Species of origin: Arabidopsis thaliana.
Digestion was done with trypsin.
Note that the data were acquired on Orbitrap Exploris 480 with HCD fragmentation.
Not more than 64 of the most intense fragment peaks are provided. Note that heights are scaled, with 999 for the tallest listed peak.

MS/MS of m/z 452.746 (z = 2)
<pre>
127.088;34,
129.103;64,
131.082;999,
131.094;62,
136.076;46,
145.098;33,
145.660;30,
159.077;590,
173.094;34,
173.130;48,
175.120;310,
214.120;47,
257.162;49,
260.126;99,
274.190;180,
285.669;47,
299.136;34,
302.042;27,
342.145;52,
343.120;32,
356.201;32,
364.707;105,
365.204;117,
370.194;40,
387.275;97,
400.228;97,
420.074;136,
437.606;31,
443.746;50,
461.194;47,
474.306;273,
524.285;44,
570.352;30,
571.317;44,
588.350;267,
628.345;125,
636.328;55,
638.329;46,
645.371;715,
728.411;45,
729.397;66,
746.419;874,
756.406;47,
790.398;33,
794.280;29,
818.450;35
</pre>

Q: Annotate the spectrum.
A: 175.120 is y1 +R, 274.190 is y2 +V, 387.275 is y3 +I, 474.306 is y4 +S, 588.350 is y5 +N, 645.371 is y6 +G, 746.419 is y7 +T, 159.077 is b2 +SA, 260.126 is b3 +T, 257.162 is y2-NH3, 628.345 is y6-NH3, 728.411 is y7-H2O, 729.397 is y7-NH3, 364.707 is y7-H2O^2, 365.204 is y7-NH3^2, 400.228 is y8-H2O^2, 299.136 is b4-H2O, 131.082 is a2, 443.746 is prec-H2O^2, 145.098 is internal AT-CO, 173.094 is internal AT

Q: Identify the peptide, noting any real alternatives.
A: SATGNSIVR - 0.99